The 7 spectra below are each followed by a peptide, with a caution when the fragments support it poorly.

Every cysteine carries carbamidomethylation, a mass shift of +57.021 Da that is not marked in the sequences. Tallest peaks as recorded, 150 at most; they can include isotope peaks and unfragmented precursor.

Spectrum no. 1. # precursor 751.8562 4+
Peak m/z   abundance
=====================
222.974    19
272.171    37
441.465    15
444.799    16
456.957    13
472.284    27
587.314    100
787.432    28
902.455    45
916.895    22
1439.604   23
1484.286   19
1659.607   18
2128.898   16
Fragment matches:
272.17,y2
472.28,y4
587.31,y5
787.43,y7
902.46,y8
Candidates:
#1 VAIDDHINNMSNEMEYLLDSIDSIPR, probability 60%

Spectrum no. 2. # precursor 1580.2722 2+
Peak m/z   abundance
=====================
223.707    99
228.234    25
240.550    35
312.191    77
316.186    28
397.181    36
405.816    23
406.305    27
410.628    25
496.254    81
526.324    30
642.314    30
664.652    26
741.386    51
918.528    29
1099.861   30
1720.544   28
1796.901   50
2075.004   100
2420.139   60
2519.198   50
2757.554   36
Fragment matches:
316.19,y3
526.32,y5
918.53,y8
1796.90,y16
2075.00,y18
642.31,b8
741.39,b9
397.18,b6-H2O
496.25,b7-H2O
312.19,internal-TPL
Candidates:
#1 GAAGSAVQVMNVMFGYEETEGLKYTPLTPV, probability 60%

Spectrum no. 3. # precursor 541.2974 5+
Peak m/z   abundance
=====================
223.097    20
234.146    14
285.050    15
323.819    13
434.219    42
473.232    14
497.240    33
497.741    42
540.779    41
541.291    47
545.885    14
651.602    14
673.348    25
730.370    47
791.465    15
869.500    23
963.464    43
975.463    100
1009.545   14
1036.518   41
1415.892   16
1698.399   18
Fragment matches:
234.15,y2
673.35,y6
730.37,y7
434.22,y8²⁺
Candidates:
#1 VAEALRQELGRIEGVTLHGPQDVSK, probability 60%

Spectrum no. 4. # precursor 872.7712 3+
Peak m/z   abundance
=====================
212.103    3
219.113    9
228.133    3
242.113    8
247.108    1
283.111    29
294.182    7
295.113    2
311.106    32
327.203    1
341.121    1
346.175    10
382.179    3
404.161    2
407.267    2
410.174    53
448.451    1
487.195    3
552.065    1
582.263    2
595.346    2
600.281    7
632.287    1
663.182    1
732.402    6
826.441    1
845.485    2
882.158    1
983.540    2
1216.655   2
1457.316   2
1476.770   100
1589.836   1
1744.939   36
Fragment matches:
294.18,y2
407.27,y3
595.35,y5
732.40,y6
845.49,y7
1216.66,y10
1476.77,y12
1589.84,y13
311.11,b2
410.17,b3
247.11,b2-CH4SO
346.18,b3-CH4SO
283.11,a2
382.18,a3
228.13,internal-IN
327.20,internal-VIN
404.16,internal-NMGT
632.29,internal-PYSFH
Candidates:
#1 M[Oxidation]YVINMGTTIPYSFHLHSTIFK, probability 90%
Elemental formula: C122H182N28O32S2 | Residues the ladder does not order: M1-Y2, I4-T9, P11-Y12, S13-H15, S18-T19, F21-K22

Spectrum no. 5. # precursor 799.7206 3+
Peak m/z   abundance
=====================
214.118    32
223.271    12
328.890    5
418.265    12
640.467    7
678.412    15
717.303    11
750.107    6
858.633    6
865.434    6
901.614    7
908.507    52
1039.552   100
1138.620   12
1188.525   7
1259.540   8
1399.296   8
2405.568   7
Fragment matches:
418.27,y4
678.41,y6
908.51,y8
1039.55,y9
1138.62,y10
214.12,b3
717.30,b7
1259.54,b12
Candidates:
#1 AAAMEGWIDENAVMTEFLTGIK, probability 90%
Elemental formula: C106H165N25O34S2 | Residues the ladder does not order: M4-W7, I8-A12, T15-E16, F17-L18, T19-K22

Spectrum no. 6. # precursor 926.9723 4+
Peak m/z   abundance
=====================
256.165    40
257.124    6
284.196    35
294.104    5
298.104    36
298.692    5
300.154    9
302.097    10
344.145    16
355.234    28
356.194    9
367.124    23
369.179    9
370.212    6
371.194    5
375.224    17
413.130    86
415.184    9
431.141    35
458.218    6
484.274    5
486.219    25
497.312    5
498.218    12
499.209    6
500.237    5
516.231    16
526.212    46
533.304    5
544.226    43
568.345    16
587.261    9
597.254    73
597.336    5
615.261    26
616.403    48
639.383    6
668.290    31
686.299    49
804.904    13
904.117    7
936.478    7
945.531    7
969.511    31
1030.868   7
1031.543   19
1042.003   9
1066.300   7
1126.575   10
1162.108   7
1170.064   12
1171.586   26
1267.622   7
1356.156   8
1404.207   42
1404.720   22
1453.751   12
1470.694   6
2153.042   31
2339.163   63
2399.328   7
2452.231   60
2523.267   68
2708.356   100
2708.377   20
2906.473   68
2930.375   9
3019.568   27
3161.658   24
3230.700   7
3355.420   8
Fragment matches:
375.22,y3
616.40,y5
945.53,y8
804.90,y14²⁺
2153.04,y19
1126.58,y20²⁺
2339.16,y21
1170.06,y21²⁺
2452.23,y22
2523.27,y23
2708.36,y25
1404.21,y26²⁺
936.48,y26³⁺
2906.47,y27
969.51,y27³⁺
3019.57,y28
1030.87,y29³⁺
3161.66,y30
431.14,b4
544.23,b5
615.26,b6
686.30,b7
1453.75,b15
298.10,b3-H2O
413.13,b4-H2O
526.21,b5-H2O
597.25,b6-H2O
668.29,b7-H2O
516.23,a5
256.17,internal-LAA
257.12,internal-NAA
284.20,internal-AIV
300.15,internal-DLA
302.10,internal-ADD
344.15,internal-DDL
355.23,internal-AAIV
356.19,internal-VNAA
371.19,internal-DLAA
415.18,internal-ADDL
1404.72,y26²⁺ iso1
Candidates:
#1 EADDLAAIVVNAALSVAEKTDGGFRMDVDDIKVEK, probability 90%
Elemental formula: C159H262N42O57S | Residues the ladder does not order: E1-D4, N11-A12, A17-D21, G22-D27, V28-D30, I31-K32, V33-K35

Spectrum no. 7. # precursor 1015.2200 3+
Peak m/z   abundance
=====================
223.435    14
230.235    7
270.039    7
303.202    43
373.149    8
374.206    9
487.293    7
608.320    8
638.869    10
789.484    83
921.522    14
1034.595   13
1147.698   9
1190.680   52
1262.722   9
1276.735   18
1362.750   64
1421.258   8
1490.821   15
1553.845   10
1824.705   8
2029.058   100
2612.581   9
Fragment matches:
303.20,y3
789.48,y7
1190.68,y11
1362.75,y13
1490.82,y15
373.15,b4
921.52,b9
1034.60,b10
1147.70,b11
1276.74,b12
638.87,b12²⁺
1553.85,b14
374.21,internal-PYL
487.29,internal-PYLL
Candidates:
#1 GSNNPPKLIILEYNGATASDAKPYLLVGK, probability 90%
Elemental formula: C138H223N35O42 | Residues the ladder does not order: G1-N4, P5-I9, Y13-N14, G15-A16, T17-A18, S19-K22, P23-L26, V27-K29

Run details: Material from Nitrososphaera viennensis EN76 was analysed. Proteolytic enzyme: trypsin. The instrument was Q Exactive Plus. Processing: isotope clusters collapsed and converted to charge 1; other peaks left as measured.